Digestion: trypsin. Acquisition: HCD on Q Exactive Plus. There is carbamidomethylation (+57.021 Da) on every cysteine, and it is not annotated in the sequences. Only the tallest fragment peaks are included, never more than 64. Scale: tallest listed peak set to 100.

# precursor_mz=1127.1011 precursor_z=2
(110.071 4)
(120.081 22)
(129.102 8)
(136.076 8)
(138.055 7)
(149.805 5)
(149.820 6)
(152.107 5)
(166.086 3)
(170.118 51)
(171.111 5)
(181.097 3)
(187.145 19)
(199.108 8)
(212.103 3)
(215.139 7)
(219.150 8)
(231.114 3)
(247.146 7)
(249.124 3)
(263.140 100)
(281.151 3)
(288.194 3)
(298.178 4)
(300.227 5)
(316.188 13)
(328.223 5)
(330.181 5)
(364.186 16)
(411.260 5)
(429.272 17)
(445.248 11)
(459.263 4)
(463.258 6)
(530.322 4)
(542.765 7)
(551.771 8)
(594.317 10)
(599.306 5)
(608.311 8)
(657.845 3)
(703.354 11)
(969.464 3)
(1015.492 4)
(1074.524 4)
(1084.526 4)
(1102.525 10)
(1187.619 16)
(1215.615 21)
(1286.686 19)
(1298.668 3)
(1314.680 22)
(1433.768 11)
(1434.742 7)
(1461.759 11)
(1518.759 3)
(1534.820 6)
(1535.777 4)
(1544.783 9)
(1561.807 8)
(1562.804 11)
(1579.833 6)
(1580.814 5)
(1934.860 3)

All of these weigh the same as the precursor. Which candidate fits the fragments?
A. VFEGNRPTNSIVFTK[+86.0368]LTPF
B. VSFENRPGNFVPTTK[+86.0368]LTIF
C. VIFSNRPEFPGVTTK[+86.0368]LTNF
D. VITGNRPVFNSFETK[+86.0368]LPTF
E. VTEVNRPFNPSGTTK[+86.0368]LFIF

Candidate A. Matched b and y ion counts: 14 for A, 1 for B, 3 for C, 4 for D and 2 for E.

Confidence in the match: high
Fragment matches: 120.08 -> imm F | 166.09 -> y1 | 181.10 -> internal PT-H2O | 187.15 -> internal LT-CO | 199.11 -> internal PT | 215.14 -> internal LT | 219.15 -> a2 | 231.11 -> internal FT-H2O | 247.15 -> b2 | 249.12 -> internal FT | 263.14 -> y2 | 288.19 -> internal TK[+86.0368]-CO | 298.18 -> internal TK[+86.0368]-H2O | 300.23 -> internal K[+86.0368]L-CO | 316.19 -> internal TK[+86.0368] | 328.22 -> internal K[+86.0368]L | 364.19 -> y3 | 411.26 -> internal TK[+86.0368]L-H2O | 429.27 -> internal TK[+86.0368]L | 445.25 -> internal FTK[+86.0368]-H2O | 459.26 -> y4-H2O | 463.26 -> internal FTK[+86.0368] | 530.32 -> internal TK[+86.0368]LT | 542.77 -> b10-H2O^2 | 551.77 -> b10^2 | 599.31 -> b11-H2O^2 | 608.31 -> b11^2 | 657.85 -> b12^2 | 703.35 -> b6 | 1015.49 -> b9 | 1084.53 -> b10-H2O | 1102.53 -> b10 | 1187.62 -> a11 | 1215.62 -> b11 | 1286.69 -> a12 | 1314.68 -> b12 | 1461.76 -> b13 | 1544.78 -> b14-H2O | 1562.80 -> b14